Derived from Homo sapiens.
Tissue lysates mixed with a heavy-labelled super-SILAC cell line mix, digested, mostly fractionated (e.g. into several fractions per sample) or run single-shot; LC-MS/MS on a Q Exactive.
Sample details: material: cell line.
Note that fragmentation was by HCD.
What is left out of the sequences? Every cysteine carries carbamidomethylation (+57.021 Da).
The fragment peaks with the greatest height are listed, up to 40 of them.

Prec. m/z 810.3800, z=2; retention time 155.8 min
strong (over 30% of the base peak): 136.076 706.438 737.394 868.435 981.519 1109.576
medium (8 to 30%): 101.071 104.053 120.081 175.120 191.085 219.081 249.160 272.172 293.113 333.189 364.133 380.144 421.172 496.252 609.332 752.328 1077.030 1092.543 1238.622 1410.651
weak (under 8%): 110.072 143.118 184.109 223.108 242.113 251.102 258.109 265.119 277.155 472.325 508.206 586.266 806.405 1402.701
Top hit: MSYEQLMQLYSAR (prob. 99%)
Modified residues: none | Molecular formula: C70H110N18O22S2 | Monoisotopic mass: 1618.7483 Da | Precursor mass error: -1.8 ppm | Backbone bonds with an ion: 10 of 12 | Source protein: Small ribosomal subunit protein uS19 (RPS15, P62841) | Location: 28-40 | Neutral mass: 1618.745 Da | Order taken from the database: M1-S2, S11-A12
Fragment matches:
175.120  y1
333.189  y3
496.252  y4
609.332  y5
737.394  y6
868.435  y7
981.519  y8
1109.576  y9
1238.622  y10
219.081  b2
752.328  b6
1092.543  y9-NH3
364.133  b3-H2O
191.085  a2
223.108  int(SY-CO)
249.160  int(LY-CO)
251.102  int(SY)
258.109  int(EQ)
265.119  int(YE-CO)
277.155  int(LY)
293.113  int(YE)
380.144  int(SYE)
421.172  int(YEQ)
508.206  int(SYEQ)
101.071  immonium Q
104.053  immonium M
136.076  immonium Y